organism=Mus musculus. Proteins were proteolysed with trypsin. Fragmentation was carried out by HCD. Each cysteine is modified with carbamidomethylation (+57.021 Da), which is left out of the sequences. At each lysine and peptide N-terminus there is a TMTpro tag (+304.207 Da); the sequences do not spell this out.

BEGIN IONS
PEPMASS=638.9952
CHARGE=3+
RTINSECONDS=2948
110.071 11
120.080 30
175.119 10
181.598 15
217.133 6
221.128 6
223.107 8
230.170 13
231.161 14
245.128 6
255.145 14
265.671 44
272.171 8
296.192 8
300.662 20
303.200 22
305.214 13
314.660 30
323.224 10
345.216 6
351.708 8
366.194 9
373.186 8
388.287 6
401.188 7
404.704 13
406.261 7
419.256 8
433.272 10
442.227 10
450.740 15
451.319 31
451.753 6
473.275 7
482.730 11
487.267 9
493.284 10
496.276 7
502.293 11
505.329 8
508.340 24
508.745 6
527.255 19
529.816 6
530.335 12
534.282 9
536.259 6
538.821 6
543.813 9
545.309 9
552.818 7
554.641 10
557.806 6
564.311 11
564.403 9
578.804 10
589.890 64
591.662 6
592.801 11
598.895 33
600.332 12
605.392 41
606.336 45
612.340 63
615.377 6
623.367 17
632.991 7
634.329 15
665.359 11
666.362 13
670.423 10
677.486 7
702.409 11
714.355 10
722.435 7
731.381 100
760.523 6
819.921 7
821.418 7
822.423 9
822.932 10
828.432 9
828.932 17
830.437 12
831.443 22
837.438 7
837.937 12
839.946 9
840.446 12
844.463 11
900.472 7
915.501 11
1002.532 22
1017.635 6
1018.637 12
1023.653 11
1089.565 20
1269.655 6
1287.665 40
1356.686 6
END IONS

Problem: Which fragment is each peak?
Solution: 120.080 = imm F, 175.119 = y_1, 231.161 = b_1^2, 255.145 = y_2-NH3, 265.671 = b_2-H3PO4^2, 272.171 = y_2, 305.214 = whole tag, 314.660 = b_2^2, 366.194 = y_6^2, 373.186 = internal-PFQ, 404.704 = b_4-H2O^2, 451.753 = b_6-H3PO4^2, 527.255 = b_7-H2O^2, 530.335 = b_2-H3PO4, 536.259 = b_7^2, 543.813 = b_8-H3PO4^2, 592.801 = b_8^2, 606.336 = precursor-H3PO4^3, 632.991 = precursor-H2O^3, 634.329 = y_5, 714.355 = y_6-NH3, 731.381 = y_6, 844.463 = y_7, 915.501 = y_8, 1002.532 = y_9, 1089.565 = y_10, 1269.655 = y_12-H2O, 1287.665 = y_12, 1356.686 = y_13-H3PO4

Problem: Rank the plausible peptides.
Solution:
1. RS[Phospho]PTSSAIPFQSPR (high)

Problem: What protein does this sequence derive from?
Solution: Microtubule-associated tumor suppressor 1 homolog (Mtus1, Q5HZI1), residues 1184 to 1197.